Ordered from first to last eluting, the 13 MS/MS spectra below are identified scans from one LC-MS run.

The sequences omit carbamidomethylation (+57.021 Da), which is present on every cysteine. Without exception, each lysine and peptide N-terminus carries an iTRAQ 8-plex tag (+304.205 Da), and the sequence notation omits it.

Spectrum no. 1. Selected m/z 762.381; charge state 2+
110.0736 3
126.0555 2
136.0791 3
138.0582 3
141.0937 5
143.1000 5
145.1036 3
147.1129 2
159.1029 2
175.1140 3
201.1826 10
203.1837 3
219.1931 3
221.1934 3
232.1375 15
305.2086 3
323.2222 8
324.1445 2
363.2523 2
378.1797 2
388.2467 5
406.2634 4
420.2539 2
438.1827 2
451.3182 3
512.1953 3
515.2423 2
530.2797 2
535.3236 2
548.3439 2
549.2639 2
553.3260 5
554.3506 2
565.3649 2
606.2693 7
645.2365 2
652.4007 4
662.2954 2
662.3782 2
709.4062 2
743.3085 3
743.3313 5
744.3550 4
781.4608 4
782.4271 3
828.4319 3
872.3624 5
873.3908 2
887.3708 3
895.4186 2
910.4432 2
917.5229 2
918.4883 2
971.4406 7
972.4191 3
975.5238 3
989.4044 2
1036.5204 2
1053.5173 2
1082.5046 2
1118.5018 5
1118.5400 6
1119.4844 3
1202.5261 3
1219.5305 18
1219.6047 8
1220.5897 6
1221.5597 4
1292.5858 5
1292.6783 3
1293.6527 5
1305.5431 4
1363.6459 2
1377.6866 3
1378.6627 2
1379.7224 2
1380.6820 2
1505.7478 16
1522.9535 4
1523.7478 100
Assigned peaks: y2 +GR at 232.1375, y6 at 606.2693, y7 +H at 743.3313, y8 +E at 872.3624, y9 +V at 971.4406, y10 +F at 1118.5018, b1 +T at 406.2634, b2 +F at 553.3260, b3 +V at 652.4007, b5 +EH at 918.4883, b6 +G at 975.5238, b2-18 at 535.3236, immonium H at 110.0736
Leading candidate: TFVEHGMADGR [99%]
Modified residues: only the fixed ones

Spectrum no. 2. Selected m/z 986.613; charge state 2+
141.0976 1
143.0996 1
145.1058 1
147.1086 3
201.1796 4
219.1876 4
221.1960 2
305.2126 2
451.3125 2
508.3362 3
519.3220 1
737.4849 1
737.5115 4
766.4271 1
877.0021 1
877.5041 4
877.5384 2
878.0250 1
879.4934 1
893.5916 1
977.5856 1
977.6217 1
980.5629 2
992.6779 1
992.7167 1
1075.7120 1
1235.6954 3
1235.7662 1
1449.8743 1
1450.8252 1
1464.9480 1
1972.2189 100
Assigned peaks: y1 +K at 451.3125, y2 +G at 508.3362, y4 +EE at 766.4271, y5 +L at 879.4934, y6 +T at 980.5629, y9 +GVV at 1235.6954, b1 +K at 737.5115, b3 +GV at 893.5916, b4 +V at 992.6779, b5-18 at 1075.7120, parent-18^2 at 977.6217, parent at 1972.2189, whole tag at 305.2126
Leading candidate: KGVVTLEEGK [90%]
Modified residues: only the fixed ones

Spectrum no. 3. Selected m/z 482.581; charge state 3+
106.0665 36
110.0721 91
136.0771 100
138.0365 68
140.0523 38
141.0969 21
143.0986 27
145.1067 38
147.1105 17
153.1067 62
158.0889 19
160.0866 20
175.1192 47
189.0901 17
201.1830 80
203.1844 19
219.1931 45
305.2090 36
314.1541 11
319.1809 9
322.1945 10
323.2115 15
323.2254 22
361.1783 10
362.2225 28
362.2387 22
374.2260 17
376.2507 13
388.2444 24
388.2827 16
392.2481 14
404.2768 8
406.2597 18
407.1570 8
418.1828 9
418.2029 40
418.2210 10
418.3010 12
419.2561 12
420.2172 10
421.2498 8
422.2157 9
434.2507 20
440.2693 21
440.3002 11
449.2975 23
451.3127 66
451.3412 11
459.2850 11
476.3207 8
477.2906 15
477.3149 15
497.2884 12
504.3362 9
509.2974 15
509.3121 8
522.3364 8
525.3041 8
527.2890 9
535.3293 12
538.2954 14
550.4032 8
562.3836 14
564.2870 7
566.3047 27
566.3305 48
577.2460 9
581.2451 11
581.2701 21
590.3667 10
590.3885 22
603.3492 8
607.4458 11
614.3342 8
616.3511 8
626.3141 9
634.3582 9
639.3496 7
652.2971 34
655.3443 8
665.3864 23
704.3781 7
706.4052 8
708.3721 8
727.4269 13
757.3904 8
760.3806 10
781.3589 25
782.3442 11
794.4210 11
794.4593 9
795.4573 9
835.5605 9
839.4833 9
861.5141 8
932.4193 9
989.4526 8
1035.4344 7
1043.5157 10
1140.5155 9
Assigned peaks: y1 +R at 175.1192, y3 +AD at 361.1783, y4 +G at 418.2029, y5 +Y at 581.2701, y6 +A at 652.2971, y7 +E at 781.3589, b1 +G at 362.2387, b2 +F at 509.2974, b3 +G at 566.3305, b4 +V at 665.3864, b5 +E at 794.4210, int YGAD at 407.1570, immonium Y at 136.0771, whole tag at 305.2090
Leading candidate: GFGVEAYGADR [99%]
Modified residues: only the fixed ones

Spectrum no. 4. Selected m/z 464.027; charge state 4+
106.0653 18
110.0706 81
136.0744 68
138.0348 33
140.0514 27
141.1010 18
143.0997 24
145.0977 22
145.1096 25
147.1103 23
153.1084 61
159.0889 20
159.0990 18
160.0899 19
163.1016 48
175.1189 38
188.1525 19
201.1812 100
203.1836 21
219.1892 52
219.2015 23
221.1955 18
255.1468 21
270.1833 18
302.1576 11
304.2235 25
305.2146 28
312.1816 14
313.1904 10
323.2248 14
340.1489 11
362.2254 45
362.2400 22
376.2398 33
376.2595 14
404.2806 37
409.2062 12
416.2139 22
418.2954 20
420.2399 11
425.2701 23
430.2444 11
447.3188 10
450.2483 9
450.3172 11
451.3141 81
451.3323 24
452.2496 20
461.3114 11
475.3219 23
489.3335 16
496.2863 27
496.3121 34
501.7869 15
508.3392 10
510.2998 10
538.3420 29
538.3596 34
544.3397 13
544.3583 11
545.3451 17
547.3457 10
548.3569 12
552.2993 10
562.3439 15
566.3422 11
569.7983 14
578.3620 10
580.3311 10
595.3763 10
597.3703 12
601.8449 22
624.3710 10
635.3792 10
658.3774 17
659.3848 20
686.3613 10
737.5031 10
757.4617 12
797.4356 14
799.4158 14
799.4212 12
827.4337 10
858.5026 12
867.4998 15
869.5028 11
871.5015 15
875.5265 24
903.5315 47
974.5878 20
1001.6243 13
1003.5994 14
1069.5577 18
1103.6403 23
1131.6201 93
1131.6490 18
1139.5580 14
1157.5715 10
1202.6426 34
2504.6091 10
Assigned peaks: y1 +K at 451.3141, y2 +S at 538.3420, b1 +I at 418.2954, b2 +A at 489.3335, b3^2 +R at 323.2248, b5 +EE at 903.5315, b7 +VE at 1131.6201, b8^2 +A at 601.8449, b9^2 +L at 658.3774, b4-17 at 757.4617, a5 at 875.5265, a7 at 1103.6403
Leading candidate: IAREEVEALSK [99%]
Modified residues: only the fixed ones

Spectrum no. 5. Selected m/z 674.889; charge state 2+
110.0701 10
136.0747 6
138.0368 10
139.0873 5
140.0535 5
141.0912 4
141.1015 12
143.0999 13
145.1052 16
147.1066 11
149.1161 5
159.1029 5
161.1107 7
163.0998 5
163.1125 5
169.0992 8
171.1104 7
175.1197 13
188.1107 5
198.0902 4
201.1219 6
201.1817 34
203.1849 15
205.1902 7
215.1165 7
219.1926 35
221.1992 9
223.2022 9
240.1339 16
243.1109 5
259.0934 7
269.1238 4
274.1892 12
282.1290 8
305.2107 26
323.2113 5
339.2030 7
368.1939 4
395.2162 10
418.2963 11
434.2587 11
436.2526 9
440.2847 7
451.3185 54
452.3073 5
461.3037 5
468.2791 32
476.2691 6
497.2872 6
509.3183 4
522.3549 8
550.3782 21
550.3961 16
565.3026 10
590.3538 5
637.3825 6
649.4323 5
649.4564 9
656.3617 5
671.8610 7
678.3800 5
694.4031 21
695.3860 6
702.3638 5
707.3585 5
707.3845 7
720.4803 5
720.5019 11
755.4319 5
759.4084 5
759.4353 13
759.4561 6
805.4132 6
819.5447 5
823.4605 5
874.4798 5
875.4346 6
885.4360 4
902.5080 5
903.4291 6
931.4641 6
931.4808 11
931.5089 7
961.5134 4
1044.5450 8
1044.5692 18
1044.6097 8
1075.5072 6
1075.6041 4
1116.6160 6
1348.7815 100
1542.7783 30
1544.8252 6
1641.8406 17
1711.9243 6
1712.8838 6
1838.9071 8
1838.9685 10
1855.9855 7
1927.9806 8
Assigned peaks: y1 +R at 175.1197, y2 +V at 274.1892, y7 at 759.4353, y8 +D at 874.4798, y9 +G at 931.4808, b1 +I at 418.2963, b3 +GD at 590.3538, b8 at 1075.6041, parent at 1348.7815
Leading candidate: IGDATALEVR [90%]
Modified residues: only the fixed ones

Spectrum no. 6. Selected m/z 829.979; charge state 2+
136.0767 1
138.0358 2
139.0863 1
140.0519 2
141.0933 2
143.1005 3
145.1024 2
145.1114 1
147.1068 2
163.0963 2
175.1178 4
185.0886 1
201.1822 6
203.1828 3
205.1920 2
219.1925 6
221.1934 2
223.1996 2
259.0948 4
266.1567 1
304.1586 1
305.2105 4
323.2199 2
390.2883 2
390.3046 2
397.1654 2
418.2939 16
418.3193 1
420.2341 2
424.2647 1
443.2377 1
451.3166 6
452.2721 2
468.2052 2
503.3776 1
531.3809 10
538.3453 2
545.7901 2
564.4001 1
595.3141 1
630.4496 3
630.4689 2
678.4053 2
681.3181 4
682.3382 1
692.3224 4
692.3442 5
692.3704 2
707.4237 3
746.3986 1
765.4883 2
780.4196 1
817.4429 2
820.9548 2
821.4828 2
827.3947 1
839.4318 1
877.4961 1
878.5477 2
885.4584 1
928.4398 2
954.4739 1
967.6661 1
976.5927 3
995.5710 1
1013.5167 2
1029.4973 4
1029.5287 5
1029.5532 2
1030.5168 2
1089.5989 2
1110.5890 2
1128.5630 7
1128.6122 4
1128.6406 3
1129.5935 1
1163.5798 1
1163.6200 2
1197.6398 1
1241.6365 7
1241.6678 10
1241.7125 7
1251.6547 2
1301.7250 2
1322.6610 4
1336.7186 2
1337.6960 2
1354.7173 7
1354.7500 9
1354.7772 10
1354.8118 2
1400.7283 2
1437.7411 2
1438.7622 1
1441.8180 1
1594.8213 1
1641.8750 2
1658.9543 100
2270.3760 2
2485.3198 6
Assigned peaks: y1 +R at 175.1178, y2 +E at 304.1586, y6 at 692.3442, y9 +TVH at 1029.4973, y10 +V at 1128.5630, y11 +I at 1241.6678, b1 +L at 418.2939, b2 +I at 531.3809, b3 +V at 630.4496, b10^2 at 678.4053, y10-18 at 1110.5890, a1 at 390.3046, a2 at 503.3776, parent-17^2 at 821.4828, parent at 1658.9543, whole tag at 305.2105
Leading candidate: LIVTVHPSFGER [99%]
Modified residues: only the fixed ones

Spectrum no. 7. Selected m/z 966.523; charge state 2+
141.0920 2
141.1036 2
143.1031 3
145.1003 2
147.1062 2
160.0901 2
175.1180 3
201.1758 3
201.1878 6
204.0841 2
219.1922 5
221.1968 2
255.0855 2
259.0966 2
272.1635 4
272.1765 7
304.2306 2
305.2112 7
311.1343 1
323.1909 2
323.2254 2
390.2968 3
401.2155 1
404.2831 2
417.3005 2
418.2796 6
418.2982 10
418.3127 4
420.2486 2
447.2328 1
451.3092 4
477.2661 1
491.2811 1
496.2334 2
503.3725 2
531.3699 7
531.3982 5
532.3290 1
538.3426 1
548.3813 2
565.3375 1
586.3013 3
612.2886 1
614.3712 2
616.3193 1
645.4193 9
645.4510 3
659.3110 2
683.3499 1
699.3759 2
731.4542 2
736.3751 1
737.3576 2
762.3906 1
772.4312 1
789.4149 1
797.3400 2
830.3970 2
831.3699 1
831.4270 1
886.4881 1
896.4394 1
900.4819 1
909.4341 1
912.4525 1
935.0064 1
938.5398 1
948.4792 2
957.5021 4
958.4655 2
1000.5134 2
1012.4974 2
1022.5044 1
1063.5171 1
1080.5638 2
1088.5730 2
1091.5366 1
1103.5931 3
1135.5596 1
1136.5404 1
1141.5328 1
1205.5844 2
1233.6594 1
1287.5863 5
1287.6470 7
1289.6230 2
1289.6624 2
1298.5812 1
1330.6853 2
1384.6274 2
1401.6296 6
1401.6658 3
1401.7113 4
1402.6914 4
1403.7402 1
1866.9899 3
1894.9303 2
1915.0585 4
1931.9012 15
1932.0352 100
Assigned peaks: y1 +R at 175.1180, y2 +P at 272.1765, y3 +E at 401.2155, y5 +GQ at 586.3013, y6 +L at 699.3759, y12 at 1401.6658, b1 +L at 418.2982, b3 +IN at 645.4193, b8 at 1233.6594, y12-17 at 1384.6274, a1 at 390.2968, parent-18^2 at 957.5021, parent at 1932.0352, whole tag at 305.2112
Leading candidate: LINPQTMMLGQEPR [90%]
Modified residues: only the fixed ones

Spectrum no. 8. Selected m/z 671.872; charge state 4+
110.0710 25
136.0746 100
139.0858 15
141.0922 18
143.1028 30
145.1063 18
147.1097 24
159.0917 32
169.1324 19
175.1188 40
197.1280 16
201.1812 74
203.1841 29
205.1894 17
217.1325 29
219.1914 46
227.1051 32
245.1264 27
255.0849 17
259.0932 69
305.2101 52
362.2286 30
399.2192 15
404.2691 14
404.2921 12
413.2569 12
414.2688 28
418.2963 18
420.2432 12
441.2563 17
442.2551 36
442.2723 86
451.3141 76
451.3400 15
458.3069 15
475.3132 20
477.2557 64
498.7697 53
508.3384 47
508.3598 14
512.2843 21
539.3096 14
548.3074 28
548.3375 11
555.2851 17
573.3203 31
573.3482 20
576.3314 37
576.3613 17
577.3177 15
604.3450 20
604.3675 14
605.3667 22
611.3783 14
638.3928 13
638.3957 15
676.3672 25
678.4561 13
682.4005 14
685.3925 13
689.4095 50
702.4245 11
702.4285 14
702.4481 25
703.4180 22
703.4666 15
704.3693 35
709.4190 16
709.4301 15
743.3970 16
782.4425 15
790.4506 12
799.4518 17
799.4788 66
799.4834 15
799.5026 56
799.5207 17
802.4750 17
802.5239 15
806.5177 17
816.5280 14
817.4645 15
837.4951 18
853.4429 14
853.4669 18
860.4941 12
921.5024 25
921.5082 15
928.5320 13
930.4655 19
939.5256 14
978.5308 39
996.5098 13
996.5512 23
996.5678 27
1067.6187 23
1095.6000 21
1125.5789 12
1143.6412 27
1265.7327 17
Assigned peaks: y1 +R at 175.1188, y4 +VAL at 458.3069, y5 +F at 605.3667, y6 +P at 702.4285, y7 +P at 799.4834, y8 +E at 928.5320, b1 +H at 442.2723, b3 +PV at 638.3928, b4 +A at 709.4301, b6 +ET at 939.5256, b7 +G at 996.5512, b7^2 at 498.7697, b8 +V at 1095.6000, b8^2 at 548.3074, b10 +IG at 1265.7327, y6-17 at 685.3925, y7-17 at 782.4425, b6-18 at 921.5082, b7-18 at 978.5308, b8-18^2 at 539.3096, a1 at 414.2688, a8 at 1067.6187, int PPFVA at 512.2843, immonium H at 110.0710, immonium Y at 136.0746, whole tag at 305.2101
Leading candidate: HPVAETGVIGYIGTGEPPFVALR [99%]
Modified residues: only the fixed ones

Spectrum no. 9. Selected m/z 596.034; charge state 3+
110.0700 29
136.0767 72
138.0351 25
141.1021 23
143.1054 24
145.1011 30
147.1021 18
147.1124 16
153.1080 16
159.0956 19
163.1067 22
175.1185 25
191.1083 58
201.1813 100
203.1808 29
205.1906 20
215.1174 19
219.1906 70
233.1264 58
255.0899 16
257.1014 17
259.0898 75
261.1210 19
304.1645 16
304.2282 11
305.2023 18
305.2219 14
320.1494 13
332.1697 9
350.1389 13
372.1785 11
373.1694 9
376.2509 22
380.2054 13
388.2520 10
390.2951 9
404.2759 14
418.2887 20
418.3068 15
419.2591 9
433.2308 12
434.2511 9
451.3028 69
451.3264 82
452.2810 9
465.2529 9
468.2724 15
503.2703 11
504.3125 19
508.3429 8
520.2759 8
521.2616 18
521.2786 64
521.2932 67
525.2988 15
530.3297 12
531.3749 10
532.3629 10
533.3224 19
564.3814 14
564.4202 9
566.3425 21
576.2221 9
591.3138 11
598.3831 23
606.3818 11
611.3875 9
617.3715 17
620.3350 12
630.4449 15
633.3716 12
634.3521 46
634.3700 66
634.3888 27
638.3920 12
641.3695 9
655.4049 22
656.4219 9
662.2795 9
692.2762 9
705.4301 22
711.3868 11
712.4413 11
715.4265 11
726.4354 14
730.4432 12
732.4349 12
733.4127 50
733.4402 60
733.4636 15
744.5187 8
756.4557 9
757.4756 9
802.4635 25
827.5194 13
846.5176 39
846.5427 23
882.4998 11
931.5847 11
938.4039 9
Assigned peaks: y1 +K at 451.3264, y2 +F at 598.3831, y3 +G at 655.4049, y4 +T at 756.4557, b2 +TD at 521.2932, b3 +L at 634.3700, b4 +V at 733.4402, b5 +I at 846.5176, y3-17 at 638.3920, b2-18 at 503.2703, b4-18 at 715.4265, a3 at 606.3818
Leading candidate: TDLVILATGFK [99%]
Modified residues: only the fixed ones

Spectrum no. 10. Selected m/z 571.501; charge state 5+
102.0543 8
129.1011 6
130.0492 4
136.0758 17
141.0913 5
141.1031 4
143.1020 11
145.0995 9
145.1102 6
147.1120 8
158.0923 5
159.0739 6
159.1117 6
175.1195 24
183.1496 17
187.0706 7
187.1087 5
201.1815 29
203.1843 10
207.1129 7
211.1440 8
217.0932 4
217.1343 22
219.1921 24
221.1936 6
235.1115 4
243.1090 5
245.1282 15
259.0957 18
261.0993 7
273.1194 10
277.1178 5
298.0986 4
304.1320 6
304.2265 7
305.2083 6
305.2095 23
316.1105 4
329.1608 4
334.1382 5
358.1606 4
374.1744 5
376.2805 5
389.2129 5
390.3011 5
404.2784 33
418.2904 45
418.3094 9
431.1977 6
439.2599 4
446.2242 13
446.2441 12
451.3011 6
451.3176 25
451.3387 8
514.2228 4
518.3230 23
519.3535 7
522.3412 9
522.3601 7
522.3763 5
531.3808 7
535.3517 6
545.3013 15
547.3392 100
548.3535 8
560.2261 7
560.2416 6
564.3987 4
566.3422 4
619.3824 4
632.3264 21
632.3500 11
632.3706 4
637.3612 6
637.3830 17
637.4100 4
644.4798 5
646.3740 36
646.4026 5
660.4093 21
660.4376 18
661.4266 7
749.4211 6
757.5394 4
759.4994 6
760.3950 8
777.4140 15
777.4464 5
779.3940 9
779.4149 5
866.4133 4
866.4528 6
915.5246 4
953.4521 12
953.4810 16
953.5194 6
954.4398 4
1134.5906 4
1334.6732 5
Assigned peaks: y1 +K at 451.3176, y2 +A at 522.3601, y3 +D at 637.3830, b1 +V at 404.2784, b2 +N at 518.3230, b3 +Q at 646.3740, b4 +M at 777.4140, b7 +IED at 1134.5906, b9 +AE at 1334.6732, y3-18 at 619.3824, b4-17 at 760.3950, a1 at 376.2805, immonium E at 102.0543, whole tag at 305.2095
Leading candidate: VNQMIEDAEPFEGEPLLDAK [90%]
Modified residues: only the fixed ones

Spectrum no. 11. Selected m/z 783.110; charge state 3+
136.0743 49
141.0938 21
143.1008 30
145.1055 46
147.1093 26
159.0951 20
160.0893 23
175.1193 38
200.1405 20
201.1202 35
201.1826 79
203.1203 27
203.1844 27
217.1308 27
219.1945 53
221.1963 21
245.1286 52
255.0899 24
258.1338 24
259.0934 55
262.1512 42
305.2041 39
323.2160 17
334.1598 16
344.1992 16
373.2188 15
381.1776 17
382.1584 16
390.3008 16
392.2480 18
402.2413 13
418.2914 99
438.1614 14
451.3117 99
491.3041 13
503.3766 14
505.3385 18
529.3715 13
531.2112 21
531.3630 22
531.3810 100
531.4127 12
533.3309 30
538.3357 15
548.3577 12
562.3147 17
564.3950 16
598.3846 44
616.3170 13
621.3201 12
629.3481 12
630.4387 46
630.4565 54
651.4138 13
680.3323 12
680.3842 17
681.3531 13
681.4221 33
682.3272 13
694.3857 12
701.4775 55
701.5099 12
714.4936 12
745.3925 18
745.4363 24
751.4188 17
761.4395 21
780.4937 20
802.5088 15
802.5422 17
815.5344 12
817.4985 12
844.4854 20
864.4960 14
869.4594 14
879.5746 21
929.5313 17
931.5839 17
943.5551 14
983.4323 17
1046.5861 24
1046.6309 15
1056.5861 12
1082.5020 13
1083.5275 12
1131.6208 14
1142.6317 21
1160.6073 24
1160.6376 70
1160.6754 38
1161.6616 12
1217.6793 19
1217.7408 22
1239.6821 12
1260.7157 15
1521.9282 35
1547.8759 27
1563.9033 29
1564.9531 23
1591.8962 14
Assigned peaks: y1 +K at 451.3117, y2 +F at 598.3846, y3 +M[Oxidation] at 745.4363, y3^2 at 373.2188, y4 +V at 844.4854, y5 +V at 943.5551, b1 +L at 418.2914, b2 +L at 531.3810, b3 +V at 630.4565, b4 +A at 701.4775, b5 +T at 802.5422, b6 +E at 931.5839, b7 +D at 1046.5861, b8 +N at 1160.6376, y3-64 at 681.4221, y4-64 at 780.4937, b8-18 at 1142.6317, b9-18 at 1239.6821, a1 at 390.3008, a2 at 503.3766
Leading candidate: LLVATEDNPFVVM[Oxidation]FK [99%]
Modified residues: oxidation on M13

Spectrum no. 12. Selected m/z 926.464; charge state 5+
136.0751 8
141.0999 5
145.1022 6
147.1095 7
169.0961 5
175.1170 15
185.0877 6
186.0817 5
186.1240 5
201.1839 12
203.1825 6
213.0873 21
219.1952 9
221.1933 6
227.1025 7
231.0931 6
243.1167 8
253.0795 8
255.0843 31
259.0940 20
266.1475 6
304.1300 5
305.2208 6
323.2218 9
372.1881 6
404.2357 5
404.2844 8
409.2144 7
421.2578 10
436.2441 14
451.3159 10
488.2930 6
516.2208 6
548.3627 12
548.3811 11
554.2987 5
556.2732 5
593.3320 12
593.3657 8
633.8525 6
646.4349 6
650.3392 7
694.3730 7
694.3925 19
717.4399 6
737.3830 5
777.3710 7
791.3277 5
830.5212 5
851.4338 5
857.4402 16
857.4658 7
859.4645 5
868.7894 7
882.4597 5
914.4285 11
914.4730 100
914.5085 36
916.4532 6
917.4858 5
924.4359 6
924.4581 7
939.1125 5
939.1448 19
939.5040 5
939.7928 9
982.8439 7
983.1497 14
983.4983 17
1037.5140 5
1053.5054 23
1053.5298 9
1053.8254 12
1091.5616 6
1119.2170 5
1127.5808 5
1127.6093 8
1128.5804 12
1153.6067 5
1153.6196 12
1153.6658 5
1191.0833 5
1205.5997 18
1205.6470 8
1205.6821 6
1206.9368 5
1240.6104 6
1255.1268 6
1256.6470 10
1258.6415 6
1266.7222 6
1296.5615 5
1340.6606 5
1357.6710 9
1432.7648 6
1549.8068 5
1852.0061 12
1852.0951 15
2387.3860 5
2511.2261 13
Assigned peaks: y1 +R at 175.1170, y3 +FV at 421.2578, y5 +AT at 593.3320, y6 +T at 694.3925, y7 +Y at 857.4402, y8 +G at 914.4730, y10 +NV at 1127.5808, y11 +E at 1256.6470, y12 +T at 1357.6710, b3 +MVD at 650.3392, b4 +S at 737.3830, b22^3 at 939.1448, b25^3 +MPD at 1053.5054, y3-17 at 404.2357, y12-17 at 1340.6606, immonium Y at 136.0751
Leading candidate: MVDSIVTLLSRPEQDRAEEEPDMPDITENVGYTATFVR [90%]
Modified residues: only the fixed ones

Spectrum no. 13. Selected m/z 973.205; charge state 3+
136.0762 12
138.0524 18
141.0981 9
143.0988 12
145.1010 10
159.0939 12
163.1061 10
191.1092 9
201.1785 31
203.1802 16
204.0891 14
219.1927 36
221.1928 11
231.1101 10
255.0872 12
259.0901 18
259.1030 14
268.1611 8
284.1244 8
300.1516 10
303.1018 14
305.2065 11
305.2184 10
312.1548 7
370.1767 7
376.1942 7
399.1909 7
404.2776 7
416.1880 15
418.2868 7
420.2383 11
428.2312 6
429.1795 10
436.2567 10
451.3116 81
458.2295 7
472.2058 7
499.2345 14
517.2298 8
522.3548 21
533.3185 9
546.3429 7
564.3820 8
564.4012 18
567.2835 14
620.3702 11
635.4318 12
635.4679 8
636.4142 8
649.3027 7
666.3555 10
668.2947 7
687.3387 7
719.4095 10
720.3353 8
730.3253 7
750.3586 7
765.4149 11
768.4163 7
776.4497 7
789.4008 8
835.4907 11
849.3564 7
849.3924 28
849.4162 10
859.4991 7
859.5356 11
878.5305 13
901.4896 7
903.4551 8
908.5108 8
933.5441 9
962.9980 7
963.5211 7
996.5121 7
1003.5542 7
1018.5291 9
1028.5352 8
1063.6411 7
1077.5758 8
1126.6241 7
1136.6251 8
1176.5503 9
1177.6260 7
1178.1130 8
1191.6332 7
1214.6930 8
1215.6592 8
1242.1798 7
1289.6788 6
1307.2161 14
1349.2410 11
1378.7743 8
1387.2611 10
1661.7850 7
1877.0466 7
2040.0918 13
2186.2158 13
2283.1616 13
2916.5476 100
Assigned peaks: y1 +K at 451.3116, y2 +L at 564.4012, y3 +A at 635.4318, y16 at 2040.0918, y18^2 +VL at 1126.6241, b1 +M at 436.2567, b2 +M at 567.2835, b3 +V at 666.3555, b5 +VL at 878.5305, b17^2 at 1077.5758, b18 +E at 2283.1616, b19^2 +A at 1177.6260, immonium Y at 136.0762
Leading candidate: MMVVLGELGGRDEYSLVEALK [90%]
Modified residues: only the fixed ones

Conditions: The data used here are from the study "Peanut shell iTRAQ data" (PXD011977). Origin (species): Arachis hypogaea. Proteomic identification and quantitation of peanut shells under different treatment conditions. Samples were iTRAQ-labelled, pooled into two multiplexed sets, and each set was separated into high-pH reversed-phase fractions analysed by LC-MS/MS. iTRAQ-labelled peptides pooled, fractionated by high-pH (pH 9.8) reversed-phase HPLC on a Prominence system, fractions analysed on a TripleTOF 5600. The sample: run type: fraction series; material: shell; extract: high-pH reversed-phase peptide fraction; itraq channels: mixed treatment conditions. Protease for the digest: trypsin. The measurements were made on TripleTOF 5600.